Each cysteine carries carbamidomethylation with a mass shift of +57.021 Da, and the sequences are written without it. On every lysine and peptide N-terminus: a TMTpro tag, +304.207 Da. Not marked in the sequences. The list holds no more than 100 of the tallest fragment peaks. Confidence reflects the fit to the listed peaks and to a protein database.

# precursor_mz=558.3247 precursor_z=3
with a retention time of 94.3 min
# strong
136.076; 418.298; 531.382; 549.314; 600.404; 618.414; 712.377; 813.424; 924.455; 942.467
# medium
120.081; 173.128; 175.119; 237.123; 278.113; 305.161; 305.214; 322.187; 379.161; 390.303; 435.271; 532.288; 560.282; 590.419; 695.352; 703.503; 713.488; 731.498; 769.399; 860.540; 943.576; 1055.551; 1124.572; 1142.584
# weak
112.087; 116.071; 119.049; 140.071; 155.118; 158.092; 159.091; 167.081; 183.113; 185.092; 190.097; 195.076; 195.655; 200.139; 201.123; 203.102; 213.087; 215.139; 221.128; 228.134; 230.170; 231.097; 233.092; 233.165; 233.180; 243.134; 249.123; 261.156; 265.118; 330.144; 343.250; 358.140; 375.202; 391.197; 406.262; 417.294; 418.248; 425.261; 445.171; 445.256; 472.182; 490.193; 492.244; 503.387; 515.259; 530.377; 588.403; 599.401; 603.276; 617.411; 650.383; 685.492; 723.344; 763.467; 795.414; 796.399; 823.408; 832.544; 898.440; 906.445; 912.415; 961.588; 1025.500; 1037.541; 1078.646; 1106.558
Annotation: 112.087 [imm R-NH3], 120.081 [imm F], 136.076 [imm Y], 158.092 [y1-NH3], 173.128 [internal IS-CO], 175.119 [y1], 183.113 [internal IS-H2O], 200.139 [internal NL-CO], 201.123 [internal IS], 203.102 [internal ET-CO], 213.087 [internal ET-H2O], 215.139 [internal LE-CO], 228.134 [internal NL], 231.097 [internal ET], 237.123 [internal TY-CO], 243.134 [internal LE], 265.118 [internal TY], 278.113 [internal YN], 305.161 [y2-NH3], 305.214 [whole tag], 322.187 [y2], 375.202 [internal NLF], 379.161 [internal TYN], 390.303 [a1], 391.197 [internal YNL], 418.248 [y3-NH3], 418.298 [b1], 435.271 [y3], 492.244 [internal TYNL], 503.387 [a2], 531.382 [b2], 532.288 [y4-NH3], 549.314 [y4], 590.419 [a3], 600.404 [b3-H2O], 618.414 [b3], 695.352 [y5-NH3], 703.503 [a4], 712.377 [y5], 713.488 [b4-H2O], 731.498 [b4], 795.414 [y6-H2O], 796.399 [y6-NH3], 813.424 [y6], 832.544 [a5], 860.540 [b5], 924.455 [y7-H2O], 942.467 [y7], 943.576 [b6-H2O], 961.588 [b6], 1037.541 [y8-H2O], 1055.551 [y8], 1124.572 [y9-H2O], 1142.584 [y9]
Likeliest peptide: IISLETYNLFR (very strong)
Chemical formula: C72[13C]7H126N16[15N]2O21 | Calculated mass: 1671.9520 Da | Precursor mass error: +0.1 ppm | Intensity explained: 90% | Backbone bonds with an ion: 10 of 10 | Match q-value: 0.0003 | Taxon: Rattus norvegicus | Order not fixed by the main ion series: none

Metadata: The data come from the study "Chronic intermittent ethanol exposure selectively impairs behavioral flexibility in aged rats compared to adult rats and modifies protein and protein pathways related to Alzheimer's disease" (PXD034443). Sample origin: Rattus norvegicus. Conditions of this sample: material: hippocampus; time: young adult (8 weeks old at start); tmt mix: ethanol gavage and water gavage rats; fraction: 19. Digestion of the proteins employed trypsin. Recorded on Q Exactive HF.